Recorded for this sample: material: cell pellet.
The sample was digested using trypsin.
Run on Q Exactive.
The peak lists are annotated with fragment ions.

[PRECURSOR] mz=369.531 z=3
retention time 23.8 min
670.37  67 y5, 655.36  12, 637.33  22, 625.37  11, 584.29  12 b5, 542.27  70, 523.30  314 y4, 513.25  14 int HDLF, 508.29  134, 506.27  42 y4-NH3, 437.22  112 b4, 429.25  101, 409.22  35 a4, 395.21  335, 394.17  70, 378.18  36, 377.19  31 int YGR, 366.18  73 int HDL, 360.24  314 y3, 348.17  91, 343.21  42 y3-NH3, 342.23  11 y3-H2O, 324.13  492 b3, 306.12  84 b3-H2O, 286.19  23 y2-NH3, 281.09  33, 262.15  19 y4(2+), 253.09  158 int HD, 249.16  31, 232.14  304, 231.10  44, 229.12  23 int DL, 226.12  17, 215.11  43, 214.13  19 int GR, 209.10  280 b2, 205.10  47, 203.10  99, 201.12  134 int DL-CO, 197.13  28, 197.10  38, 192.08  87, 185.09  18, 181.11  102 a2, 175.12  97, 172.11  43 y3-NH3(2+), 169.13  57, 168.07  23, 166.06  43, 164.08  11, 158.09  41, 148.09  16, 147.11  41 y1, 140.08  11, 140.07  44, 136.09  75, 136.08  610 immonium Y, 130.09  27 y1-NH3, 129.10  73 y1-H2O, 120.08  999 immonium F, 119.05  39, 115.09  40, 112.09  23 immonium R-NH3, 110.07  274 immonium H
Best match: AHDLFYGRK
Confidence in the match: firm
PTMs: none
Backbone bonds with an ion: 6 of 8
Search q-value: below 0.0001
Precursor neutral mass: 1105.571 Da
Residues the ladder does not order: A1-H2, G7-R8